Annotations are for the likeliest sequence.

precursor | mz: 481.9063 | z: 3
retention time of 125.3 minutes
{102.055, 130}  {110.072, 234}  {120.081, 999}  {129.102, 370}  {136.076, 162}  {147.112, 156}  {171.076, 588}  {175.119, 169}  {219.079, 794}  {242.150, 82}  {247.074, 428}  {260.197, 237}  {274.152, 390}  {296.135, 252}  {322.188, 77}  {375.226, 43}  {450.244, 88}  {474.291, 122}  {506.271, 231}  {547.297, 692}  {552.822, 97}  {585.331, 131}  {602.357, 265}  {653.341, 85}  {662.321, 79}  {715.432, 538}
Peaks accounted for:
175.12  y1
322.19  y2
450.24  y3
547.30  y4
274.15  y4²⁺
662.32  y5
296.14  b3
506.27  b5
653.34  b6
102.06  imm(E)
110.07  imm(H)
120.08  imm(F)
Interpretation: SAHPLFEDPQFR - 99%
Modifications: none | Molecular formula: C66H94N18O19 | Calculated mass: 1442.6943 Da | Cleavages seen: 8 of 11 | Protein's organism: Pseudomonas putida | Neutral mass: 1442.697 Da

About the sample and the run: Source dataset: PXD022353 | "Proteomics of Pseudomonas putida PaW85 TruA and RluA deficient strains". Species: Pseudomonas putida KT2440. Experimental condition: strain: PaW85 (KT2440 isogenic); material: whole cells; genotype: wild type; medium: M9 glucose + casamino acids; time: mid-log phase. Proteins were digested with trypsin. For these measurements the instrument was LTQ Orbitrap XL.